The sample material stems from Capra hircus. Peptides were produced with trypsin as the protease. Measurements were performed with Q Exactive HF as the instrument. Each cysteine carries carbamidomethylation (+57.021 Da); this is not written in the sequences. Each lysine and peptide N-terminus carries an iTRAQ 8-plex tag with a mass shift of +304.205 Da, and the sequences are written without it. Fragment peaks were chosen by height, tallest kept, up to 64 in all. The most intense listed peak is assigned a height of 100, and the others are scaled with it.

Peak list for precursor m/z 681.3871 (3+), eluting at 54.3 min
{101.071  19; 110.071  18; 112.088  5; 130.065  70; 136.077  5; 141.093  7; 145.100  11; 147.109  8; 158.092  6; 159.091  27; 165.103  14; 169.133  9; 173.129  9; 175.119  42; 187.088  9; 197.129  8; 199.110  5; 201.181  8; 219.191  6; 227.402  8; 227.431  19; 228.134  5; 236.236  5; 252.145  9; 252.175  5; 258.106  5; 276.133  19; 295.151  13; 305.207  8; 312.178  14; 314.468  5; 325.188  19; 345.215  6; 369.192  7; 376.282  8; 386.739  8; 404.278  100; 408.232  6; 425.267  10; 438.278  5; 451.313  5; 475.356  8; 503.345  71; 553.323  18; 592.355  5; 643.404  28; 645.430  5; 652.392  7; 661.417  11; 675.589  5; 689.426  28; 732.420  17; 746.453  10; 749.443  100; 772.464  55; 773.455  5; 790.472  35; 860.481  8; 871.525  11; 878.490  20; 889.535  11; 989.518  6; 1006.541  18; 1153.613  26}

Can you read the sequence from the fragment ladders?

The neutral mass is 2041.139 Da for the 3+ precursor at m/z 681.3871.

y series, read from the C-terminus, beginning at water plus a proton (19.018):
y1 175.119: +156.101 = R
y2 312.178: +137.059 = H
y3 425.267: +113.089 = L/I
y4 553.323: +128.056 = Q
y5 652.392: +99.069 = V
y6 749.443: +97.051 = P
y7 878.490: +129.047 = E
y8 1006.541: +128.051 = Q
y9 1153.613: +147.072 = F
From: last y ion; to: whole peptide (MH+); difference: 888.53 = a gap that this step does not resolve

The b ladder begins at 1.007 (a proton) and is read from the N-terminus:
b1 404.278: +403.271 = V with the terminal +304.21
b2 503.345: +99.067 = V
b3 689.426: +186.081 = W
b4 790.472: +101.046 = T
b5 889.535: +99.063 = V

So the match is VVWTVFQEPVQLHR, and its mass works out to 2041.142 Da. The mass differences alone cannot distinguish L from I.

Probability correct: 99%
Assignments:
mz,ion
101.071,imm(Q)
110.071,imm(H)
112.088,imm(R-NH3)
158.092,y1-NH3
159.091,imm(W)
169.133,PV-CO internal
175.119,y1
197.129,PV internal
228.134,VQ internal
258.106,QE internal
276.133,FQ internal
295.151,y2-NH3
312.178,y2
325.188,PVQ internal
376.282,a1
404.278,b1
408.232,y3-NH3
425.267,y3
475.356,a2
503.345,b2
553.323,y4
652.392,y5
689.426,b3
732.420,y6-NH3
749.443,y6
772.464,b4-H2O
790.472,b4
860.481,y7-H2O
871.525,b5-H2O
878.490,y7
889.535,b5
989.518,y8-NH3
1006.541,y8
1153.613,y9